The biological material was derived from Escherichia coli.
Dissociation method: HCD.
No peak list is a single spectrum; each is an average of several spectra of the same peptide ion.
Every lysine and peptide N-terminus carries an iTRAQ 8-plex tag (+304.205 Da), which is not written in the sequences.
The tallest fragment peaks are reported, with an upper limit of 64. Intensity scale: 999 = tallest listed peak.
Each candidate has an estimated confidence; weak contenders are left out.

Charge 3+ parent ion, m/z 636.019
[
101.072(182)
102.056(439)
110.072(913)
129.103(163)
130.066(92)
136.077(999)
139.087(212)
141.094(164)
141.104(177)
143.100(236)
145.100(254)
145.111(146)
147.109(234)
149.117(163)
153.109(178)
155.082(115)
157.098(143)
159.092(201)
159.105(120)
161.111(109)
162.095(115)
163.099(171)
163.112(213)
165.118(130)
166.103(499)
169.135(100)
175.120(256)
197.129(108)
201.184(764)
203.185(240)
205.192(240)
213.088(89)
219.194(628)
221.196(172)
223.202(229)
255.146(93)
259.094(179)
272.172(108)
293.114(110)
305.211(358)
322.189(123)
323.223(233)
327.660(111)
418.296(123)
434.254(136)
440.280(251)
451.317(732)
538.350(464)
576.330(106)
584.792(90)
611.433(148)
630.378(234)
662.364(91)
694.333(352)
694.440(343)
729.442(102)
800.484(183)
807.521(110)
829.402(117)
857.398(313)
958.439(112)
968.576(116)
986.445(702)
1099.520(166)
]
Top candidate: Q[-17.0265]DYYEILGVSK
Chance of being right: 99%
Modifications: cyclisation to pyroglutamate on Q1; Calculated monoisotopic mass: 1905.0345 Da; Intensity explained: 34%; Organism: Escherichia coli; Order taken from the database: Q1-Y3, G8-V9
Assignments:
[
101.072(182) = unassigned
102.056(439) = E immonium
110.072(913) = unassigned
129.103(163) = unassigned
130.066(92) = unassigned
136.077(999) = Y immonium
139.087(212) = unassigned
141.094(164) = unassigned
141.104(177) = unassigned
143.100(236) = unassigned
145.100(254) = unassigned
145.111(146) = unassigned
147.109(234) = unassigned
149.117(163) = unassigned
153.109(178) = unassigned
155.082(115) = unassigned
157.098(143) = unassigned
159.092(201) = unassigned
159.105(120) = unassigned
161.111(109) = unassigned
162.095(115) = unassigned
163.099(171) = unassigned
163.112(213) = unassigned
165.118(130) = unassigned
166.103(499) = unassigned
169.135(100) = unassigned
175.120(256) = unassigned
197.129(108) = unassigned
201.184(764) = unassigned
203.185(240) = unassigned
205.192(240) = unassigned
213.088(89) = unassigned
219.194(628) = unassigned
221.196(172) = unassigned
223.202(229) = unassigned
255.146(93) = unassigned
259.094(179) = unassigned
272.172(108) = unassigned
293.114(110) = unassigned
305.211(358) = intact tag
322.189(123) = unassigned
323.223(233) = unassigned
327.660(111) = unassigned
418.296(123) = unassigned
434.254(136) = unassigned
440.280(251) = unassigned
451.317(732) = y1+
538.350(464) = y2+
576.330(106) = unassigned
584.792(90) = unassigned
611.433(148) = unassigned
630.378(234) = unassigned
662.364(91) = unassigned
694.333(352) = b3+
694.440(343) = y4+
729.442(102) = unassigned
800.484(183) = unassigned
807.521(110) = y5+
829.402(117) = a4+
857.398(313) = b4+
958.439(112) = a5+
968.576(116) = unassigned
986.445(702) = b5+
1099.520(166) = b6+
]